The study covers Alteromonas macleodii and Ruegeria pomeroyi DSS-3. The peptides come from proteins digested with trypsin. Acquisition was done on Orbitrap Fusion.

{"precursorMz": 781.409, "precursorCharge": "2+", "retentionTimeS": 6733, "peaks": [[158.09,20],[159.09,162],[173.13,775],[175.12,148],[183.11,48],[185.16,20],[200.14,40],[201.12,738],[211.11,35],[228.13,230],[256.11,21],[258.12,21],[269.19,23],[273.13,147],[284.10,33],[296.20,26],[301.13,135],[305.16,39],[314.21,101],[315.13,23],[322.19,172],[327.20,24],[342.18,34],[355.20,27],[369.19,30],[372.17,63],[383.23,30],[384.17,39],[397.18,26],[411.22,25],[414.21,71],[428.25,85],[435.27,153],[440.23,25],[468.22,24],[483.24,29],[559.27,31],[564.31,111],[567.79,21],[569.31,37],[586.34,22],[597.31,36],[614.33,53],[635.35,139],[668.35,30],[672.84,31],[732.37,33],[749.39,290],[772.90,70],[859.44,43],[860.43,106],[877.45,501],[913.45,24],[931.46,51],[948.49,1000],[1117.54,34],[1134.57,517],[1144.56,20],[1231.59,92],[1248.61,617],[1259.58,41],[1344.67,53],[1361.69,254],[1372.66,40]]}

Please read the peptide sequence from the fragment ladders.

A precursor at m/z 781.409 with charge 2+ means a neutral mass of 1560.803 Da.

Take water plus a proton (19.018) as the start and read the y series from the C-terminus:
y1 175.12: +156.10 = R
y2 322.19: +147.07 = F
y3 435.27: +113.08 = L/I
y4 564.31: +129.04 = E
y5 635.35: +71.04 = A
y6 749.39: +114.04 = N
y7 877.45: +128.06 = Q
y8 948.49: +71.04 = A
y9 1134.57: +186.08 = W
y10 1248.61: +114.04 = N
y11 1361.69: +113.08 = L/I
Step from the last y ion to MH+: 200.12 = a gap consistent with L/I + S, or T + V

b ladder as read from the N-terminus, with a proton (1.007) as the base:
b2 201.12: +200.11 = a gap consistent with L/I + S, or T + V
b3 314.21: +113.09 = L/I
b4 428.25: +114.04 = N
b5 614.33: +186.08 = W

Together the steps give (200.11 Da)LNWAQNAELFR, with each open stretch written as its mass. Each L may be isoleucine.

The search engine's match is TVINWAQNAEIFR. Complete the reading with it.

- TV: calculated 200.116, observed 200.11
Its calculated mass is 1560.805 Da, and the precursor gives 1560.803.

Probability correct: 0.99
Fragment assignments: y1-NH3 (158.09); immonium W (159.09); a2 (173.13); y1 (175.12); b2-H2O (183.11); IN-CO internal (200.14); b2 (201.12); IN internal (228.13); WA internal (258.12); NW-CO internal (273.13); b3-H2O (296.20); NW internal (301.13); y2-NH3 (305.16); b3 (314.21); NAE internal (315.13); y2 (322.19); VIN internal (327.20); NWA internal (372.17); b4-NH3 (411.22); INW internal (414.21); b4 (428.25); y3 (435.27); y9-NH3(2+) (559.27); y4 (564.31); y9(2+) (567.79); a5 (586.34); b5 (614.33); y5 (635.35); y11-NH3(2+) (672.84); y6-NH3 (732.37); y6 (749.39); p-NH3(2+) (772.90); y7-H2O (859.44); y7-NH3 (860.43); y7 (877.45); y8-NH3 (931.46); y8 (948.49); y9-NH3 (1117.54); y9 (1134.57); y10-NH3 (1231.59); y10 (1248.61); y11-NH3 (1344.67); y11 (1361.69)